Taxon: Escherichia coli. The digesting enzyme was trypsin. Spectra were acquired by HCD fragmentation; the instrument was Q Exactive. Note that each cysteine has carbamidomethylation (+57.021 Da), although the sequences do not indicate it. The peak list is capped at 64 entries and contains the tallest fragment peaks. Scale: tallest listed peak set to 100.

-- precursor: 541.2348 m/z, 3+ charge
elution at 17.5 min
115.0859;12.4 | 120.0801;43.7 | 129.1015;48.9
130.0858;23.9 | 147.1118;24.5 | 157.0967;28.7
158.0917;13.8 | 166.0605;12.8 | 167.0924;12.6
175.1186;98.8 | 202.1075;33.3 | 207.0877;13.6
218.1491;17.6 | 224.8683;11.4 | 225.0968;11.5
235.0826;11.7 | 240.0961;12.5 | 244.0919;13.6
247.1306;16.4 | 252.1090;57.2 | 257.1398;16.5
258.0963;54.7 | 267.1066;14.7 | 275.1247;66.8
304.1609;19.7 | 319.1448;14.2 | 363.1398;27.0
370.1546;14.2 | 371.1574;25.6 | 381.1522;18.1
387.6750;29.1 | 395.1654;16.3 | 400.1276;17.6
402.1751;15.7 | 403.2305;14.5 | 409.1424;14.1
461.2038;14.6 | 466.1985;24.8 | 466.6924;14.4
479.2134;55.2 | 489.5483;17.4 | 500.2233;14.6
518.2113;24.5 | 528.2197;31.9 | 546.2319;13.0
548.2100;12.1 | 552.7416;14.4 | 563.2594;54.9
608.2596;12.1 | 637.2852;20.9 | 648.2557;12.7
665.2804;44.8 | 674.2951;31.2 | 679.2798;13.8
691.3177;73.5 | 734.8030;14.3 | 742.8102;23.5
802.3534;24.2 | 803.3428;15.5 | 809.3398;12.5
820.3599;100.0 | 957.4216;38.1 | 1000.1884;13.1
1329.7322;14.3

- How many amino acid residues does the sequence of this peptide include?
  Number of residues: 12.

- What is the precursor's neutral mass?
  M = (m/z − 1.00728) × 3 = 1620.683 Da.

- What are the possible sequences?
  #1 HHNEFHEQCVER | 0.99

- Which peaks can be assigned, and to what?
    120.0801 imm. F
  158.0917 y1-NH3
  175.1186 y1
  244.0919 internal-NE
  247.1306 a2
  252.1090 internal-HN
  267.1066 internal-HE
  275.1247 b2
  304.1609 y2
  363.1398 internal-HNE-H2O
  371.1574 b3-H2O
  381.1522 internal-HNE
  395.1654 internal-HEQ
  402.1751 y6-NH3²⁺
  403.2305 y3
  466.1985 b7²⁺
  479.2134 y7²⁺
  518.2113 b4
  528.2197 internal-HNEF
  546.2319 y4-NH3
  552.7416 y8²⁺
  563.2594 y4
  608.2596 y9-H2O²⁺
  637.2852 a5
  648.2557 b5-NH3
  665.2804 b5
  674.2951 y10²⁺
  691.3177 y5
  742.8102 y11²⁺
  803.3428 y6-NH3
  820.3599 y6
  957.4216 y7